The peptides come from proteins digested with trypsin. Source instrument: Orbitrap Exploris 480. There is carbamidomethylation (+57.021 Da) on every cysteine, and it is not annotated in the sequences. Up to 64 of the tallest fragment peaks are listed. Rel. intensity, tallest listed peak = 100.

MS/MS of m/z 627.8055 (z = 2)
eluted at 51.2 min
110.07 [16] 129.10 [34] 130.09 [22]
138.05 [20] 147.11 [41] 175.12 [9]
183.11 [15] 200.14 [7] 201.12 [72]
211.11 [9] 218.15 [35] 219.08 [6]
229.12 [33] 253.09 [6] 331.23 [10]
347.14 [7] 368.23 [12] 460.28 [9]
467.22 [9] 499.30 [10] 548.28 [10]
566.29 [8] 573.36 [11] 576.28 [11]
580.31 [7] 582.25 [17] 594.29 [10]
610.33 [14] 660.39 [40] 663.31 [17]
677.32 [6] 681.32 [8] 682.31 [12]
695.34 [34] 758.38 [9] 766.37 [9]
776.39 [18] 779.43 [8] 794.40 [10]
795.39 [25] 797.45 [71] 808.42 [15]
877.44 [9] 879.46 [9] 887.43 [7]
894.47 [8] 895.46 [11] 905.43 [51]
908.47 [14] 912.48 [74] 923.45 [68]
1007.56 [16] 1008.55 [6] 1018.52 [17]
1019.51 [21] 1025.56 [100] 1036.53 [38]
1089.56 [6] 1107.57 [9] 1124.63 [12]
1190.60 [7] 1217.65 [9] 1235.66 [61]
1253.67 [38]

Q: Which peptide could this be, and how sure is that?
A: AM(ox)QILDEAGYK
Reliability: 0.99

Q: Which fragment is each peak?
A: y(1)-H2O at 129.10 | y(1)-NH3 at 130.09 | y(1) at 147.11 | b(2) at 219.08 | b(3) at 347.14 | y(6) at 682.31 | y(7) at 795.39 | y(8) at 908.47 | y(9)-H2O at 1018.52 | y(9)-NH3 at 1019.51 | y(9) at 1036.53
Probable co-eluting peptide: EVLDHSLEIAK, 2+, precursor 627.34. Ions: y(2) at 218.15 | b(2) at 229.12 | y(3) at 331.23 | y(4) at 460.28 | y(5) at 573.36 | b(5) at 594.29 | y(6) at 660.39 | b(6) at 681.32 | b(7) at 794.40 | y(7) at 797.45 | y(8) at 912.48 | b(8) at 923.45 | y(9) at 1025.56 | b(10) at 1107.57 | y(10) at 1124.63